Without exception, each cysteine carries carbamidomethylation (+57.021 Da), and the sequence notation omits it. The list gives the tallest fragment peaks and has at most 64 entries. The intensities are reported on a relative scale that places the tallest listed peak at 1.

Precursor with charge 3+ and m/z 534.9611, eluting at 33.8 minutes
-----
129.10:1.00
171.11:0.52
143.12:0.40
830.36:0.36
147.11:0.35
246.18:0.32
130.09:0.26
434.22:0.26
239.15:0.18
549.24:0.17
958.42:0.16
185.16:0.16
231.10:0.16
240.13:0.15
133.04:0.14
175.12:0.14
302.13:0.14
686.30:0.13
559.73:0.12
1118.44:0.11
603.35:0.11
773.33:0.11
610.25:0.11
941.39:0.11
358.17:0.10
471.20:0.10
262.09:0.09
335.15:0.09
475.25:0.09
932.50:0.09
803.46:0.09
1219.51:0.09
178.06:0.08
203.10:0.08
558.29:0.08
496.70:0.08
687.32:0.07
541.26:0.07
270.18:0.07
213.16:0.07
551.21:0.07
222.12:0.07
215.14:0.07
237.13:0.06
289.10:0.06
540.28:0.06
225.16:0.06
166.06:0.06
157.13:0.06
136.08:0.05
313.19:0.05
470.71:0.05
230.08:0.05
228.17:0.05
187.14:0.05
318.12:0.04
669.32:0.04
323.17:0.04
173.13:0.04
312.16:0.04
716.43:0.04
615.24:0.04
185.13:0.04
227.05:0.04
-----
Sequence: QKTEAIESIKNDVK
Reliability: 99%
Molecular formula: C68H119N19O25; Monoisotopic mass: 1601.8625 Da; Mass error: -0.6 ppm; Share of listed intensity explained: 39%; Cleavages seen: 8 of 13; Source protein: Large ribosomal subunit protein uL10 (rplJ, Q73JJ5); Order not fixed by the main ion series: Q1-A5, N11-D12
Interpreted peaks: y1-H2O 129.10, y1-NH3 130.09, y1 147.11, y2-H2O 228.17, b2-H2O 239.15, b2-NH3 240.13, y2 246.18, internal TEA 302.13, internal KND 358.17, y4 475.25, b5-H2O 540.28, b5-NH3 541.26, b5 558.29, y5 603.35, y6 716.43, y7 803.46, y8 932.50
Likely also present: VAVLTCQGSHDVCR [z=3] - b2 171.11, y1 175.12, b3 270.18, y2 335.15, y3 434.22, y4 549.24, y5 686.30, y6 773.33, y7 830.36, y8 958.42, y9 1118.44

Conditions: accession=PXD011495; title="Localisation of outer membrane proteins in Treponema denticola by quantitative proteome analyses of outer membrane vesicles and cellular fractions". Sample from Treponema denticola ATCC 35405. Sample details: strain: ATCC 35405. The digestion used trypsin. MS used: Q Exactive.